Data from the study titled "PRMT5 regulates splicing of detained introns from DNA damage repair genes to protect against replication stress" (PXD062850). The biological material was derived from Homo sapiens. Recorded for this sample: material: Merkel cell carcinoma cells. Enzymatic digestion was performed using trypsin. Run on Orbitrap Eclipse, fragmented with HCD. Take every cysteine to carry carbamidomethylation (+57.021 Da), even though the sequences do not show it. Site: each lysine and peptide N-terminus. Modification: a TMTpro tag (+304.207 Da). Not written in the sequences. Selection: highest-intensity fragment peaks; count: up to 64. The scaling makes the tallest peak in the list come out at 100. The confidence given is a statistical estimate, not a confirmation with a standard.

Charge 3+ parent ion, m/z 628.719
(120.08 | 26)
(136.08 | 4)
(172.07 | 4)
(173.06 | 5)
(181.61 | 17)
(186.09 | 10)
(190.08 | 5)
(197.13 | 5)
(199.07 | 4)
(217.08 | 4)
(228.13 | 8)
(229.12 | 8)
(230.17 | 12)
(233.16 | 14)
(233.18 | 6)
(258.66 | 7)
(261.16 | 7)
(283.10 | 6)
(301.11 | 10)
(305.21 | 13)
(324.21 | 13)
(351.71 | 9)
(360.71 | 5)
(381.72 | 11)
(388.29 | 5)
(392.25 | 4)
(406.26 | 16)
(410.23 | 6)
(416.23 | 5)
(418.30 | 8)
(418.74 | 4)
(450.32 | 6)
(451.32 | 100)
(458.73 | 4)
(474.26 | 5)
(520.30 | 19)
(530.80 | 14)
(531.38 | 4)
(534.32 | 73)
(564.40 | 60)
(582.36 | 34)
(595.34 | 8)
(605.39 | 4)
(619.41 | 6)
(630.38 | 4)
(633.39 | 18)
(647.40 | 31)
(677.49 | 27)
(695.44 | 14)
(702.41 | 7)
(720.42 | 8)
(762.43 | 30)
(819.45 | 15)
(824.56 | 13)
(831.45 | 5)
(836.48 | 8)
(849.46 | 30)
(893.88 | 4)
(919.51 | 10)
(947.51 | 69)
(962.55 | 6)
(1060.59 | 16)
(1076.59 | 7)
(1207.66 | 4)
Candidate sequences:
1. TQIDGQLFLIK (confident)
Mods: only the fixed ones | Molecular formula: C75[13C]14H148N16[15N]4O23 | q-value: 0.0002 | Protein match: Conserved oligomeric Golgi complex subunit 3 (COG3, Q96JB2) | Residues: 604-614 | Taxon: Homo sapiens | Measured neutral mass: 1883.135 Da | Order not fixed by the main ion series: none
Annotated peaks: 451.32 y1; 564.40 y2; 677.49 y3; 824.56 y4; 406.26 b1; 534.32 b2; 647.40 b3; 762.43 b4; 819.45 b5; 947.51 b6; 1060.59 b7; 1207.66 b8; 630.38 b3-17; 619.41 a3; 919.51 a6; 173.06 int DG; 186.09 int GQ; 229.12 int ID; 233.16 int LF-28; 261.16 int LF; 301.11 int DGQ; 120.08 imm(F); 305.21 whole tag